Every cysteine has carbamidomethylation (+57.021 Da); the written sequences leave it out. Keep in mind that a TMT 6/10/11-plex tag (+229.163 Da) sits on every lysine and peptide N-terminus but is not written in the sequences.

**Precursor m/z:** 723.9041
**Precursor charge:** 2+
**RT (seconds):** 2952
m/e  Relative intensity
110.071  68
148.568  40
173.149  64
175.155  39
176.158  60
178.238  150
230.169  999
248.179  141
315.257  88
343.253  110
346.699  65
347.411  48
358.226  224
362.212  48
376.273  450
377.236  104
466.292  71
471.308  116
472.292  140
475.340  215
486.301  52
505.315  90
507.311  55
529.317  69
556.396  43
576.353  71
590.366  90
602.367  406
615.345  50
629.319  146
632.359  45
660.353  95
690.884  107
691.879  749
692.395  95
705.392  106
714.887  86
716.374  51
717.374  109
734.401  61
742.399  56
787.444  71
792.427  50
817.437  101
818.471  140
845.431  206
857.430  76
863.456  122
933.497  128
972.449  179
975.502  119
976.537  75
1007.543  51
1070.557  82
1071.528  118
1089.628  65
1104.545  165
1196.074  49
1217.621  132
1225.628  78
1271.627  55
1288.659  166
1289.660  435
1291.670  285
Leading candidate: FHDIDDVK
How sure: firm
Formula: C60[13C]8H105N13[15N]2O19
Calculated mass: 1445.7920 Da
From protein: inorganic diphosphatase (PPA2, A0ABI7ZF46)
Protein positions: 223-230
Peak labels: imm(H) 110.071, whole tag 230.169, y1 376.273, b1 377.236, y2 475.340, a2 486.301, y3 590.366, b3 629.319, y4 705.392, precursor-H2O++ 714.887, b4 742.399, y5 818.471, b5 857.430, y6 933.497, b6 972.449, y7 1070.557, b7 1071.528

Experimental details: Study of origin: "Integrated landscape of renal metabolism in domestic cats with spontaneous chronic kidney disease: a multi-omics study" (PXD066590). The sample was sourced from Felis catus. Experimental condition: material: kidney cortex. The proteins had been digested by trypsin. Data acquired on Orbitrap Fusion Lumos.